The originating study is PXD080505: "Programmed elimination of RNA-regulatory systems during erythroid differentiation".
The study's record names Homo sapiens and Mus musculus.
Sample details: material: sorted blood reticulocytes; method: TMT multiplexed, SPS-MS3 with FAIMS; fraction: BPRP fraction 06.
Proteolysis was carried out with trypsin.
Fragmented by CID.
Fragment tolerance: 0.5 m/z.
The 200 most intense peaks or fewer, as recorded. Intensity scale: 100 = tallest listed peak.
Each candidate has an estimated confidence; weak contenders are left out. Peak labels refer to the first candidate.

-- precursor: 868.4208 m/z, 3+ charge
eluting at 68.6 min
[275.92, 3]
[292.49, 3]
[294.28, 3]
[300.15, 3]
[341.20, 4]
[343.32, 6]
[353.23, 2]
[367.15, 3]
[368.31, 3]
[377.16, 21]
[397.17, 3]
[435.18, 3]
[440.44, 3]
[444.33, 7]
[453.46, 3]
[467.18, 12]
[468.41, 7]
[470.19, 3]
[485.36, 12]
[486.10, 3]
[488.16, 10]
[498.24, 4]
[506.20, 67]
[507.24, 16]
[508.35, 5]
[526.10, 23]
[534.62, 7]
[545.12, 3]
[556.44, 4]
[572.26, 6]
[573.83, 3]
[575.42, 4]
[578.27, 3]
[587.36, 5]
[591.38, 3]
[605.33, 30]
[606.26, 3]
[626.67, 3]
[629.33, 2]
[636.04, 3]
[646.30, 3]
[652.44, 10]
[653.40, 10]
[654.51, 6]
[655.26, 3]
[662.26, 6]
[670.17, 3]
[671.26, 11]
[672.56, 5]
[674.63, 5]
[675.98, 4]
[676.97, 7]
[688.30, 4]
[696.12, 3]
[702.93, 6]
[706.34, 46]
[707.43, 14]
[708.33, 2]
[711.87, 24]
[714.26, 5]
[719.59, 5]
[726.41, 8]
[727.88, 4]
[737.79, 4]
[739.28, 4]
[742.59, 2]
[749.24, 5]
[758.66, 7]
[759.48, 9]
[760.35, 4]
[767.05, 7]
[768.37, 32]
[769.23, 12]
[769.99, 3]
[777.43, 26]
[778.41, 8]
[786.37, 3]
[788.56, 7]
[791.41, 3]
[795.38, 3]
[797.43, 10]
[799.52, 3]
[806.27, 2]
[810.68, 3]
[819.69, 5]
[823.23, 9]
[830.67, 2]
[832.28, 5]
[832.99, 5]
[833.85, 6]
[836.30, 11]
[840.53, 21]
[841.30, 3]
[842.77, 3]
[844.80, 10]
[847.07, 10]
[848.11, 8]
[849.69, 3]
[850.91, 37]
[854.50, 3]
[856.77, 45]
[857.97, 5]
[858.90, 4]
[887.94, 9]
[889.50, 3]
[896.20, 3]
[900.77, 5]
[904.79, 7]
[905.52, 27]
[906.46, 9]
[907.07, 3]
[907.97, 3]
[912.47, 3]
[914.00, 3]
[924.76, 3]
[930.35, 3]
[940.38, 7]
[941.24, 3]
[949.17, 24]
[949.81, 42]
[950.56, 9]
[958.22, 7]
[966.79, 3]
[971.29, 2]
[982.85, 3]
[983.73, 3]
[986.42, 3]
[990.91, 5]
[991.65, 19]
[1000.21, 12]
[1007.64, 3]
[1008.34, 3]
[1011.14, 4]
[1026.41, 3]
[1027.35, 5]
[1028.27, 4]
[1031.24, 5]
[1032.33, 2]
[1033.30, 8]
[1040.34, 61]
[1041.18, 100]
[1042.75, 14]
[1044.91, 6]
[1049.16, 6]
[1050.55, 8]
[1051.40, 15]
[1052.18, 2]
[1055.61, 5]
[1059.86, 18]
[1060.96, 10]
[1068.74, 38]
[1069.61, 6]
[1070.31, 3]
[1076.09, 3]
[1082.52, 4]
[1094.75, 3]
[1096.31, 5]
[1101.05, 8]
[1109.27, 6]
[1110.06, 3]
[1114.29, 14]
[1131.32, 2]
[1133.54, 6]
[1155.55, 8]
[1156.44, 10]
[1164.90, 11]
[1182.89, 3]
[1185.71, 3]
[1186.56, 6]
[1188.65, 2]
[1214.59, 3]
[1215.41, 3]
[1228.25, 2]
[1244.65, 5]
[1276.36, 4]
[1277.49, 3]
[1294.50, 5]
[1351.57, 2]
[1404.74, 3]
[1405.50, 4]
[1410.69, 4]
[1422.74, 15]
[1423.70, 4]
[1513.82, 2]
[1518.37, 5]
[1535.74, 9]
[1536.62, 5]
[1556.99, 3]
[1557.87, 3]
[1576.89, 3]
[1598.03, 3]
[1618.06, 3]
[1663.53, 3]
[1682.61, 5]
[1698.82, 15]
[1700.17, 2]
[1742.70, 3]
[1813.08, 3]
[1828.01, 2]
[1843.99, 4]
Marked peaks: 506.20: y4, 1040.34: b20-H2O 2+, 706.34: y6, 949.81: b18 2+, 1068.74: y9, 768.37: b15 2+ or b8-H2O, 605.33: y5, 905.52: y8, 777.43: y7, 711.87: b14 2+, 377.16: y3, 1059.86: y19 2+, 507.24: y4 M+1, 1698.82: b16, 1422.74: b14, 707.43: y6 M+1, 1114.29: b21 2+, 467.18: b5-H2O, 1000.21: b19 2+, 485.36: b5, 1164.90: b22 2+, 671.26: b7, 844.80: y15 2+, 1535.74: b15, 759.48: b15-H2O 2+ or y7-H2O, 906.46: y8 M+1, 778.41: y7 M+1, 1050.55: y9-H2O, 1069.61: y9 M+1, 572.26: b6, 1294.50: b12, 587.36: y5-H2O, 1536.62: b15 M+1, 1423.70: b14 M+1, 786.37: b8, 606.26: y5 M+1, 1351.57: b13
Peptide: TNGLVSVDEESYGALYQATVETTR (0.99)
PTMs: none; Elemental formula: C111H175N29O43; Precursor mass error: +0.3 ppm; Intensity explained: 40%; Protein: F-box only protein 30 (Fbxo30, Q8BJL1); Species: Mus musculus; Precursor neutral mass: 2602.241 Da; Residues the ladder does not order: T1-V5, E10-Y12, T23-R24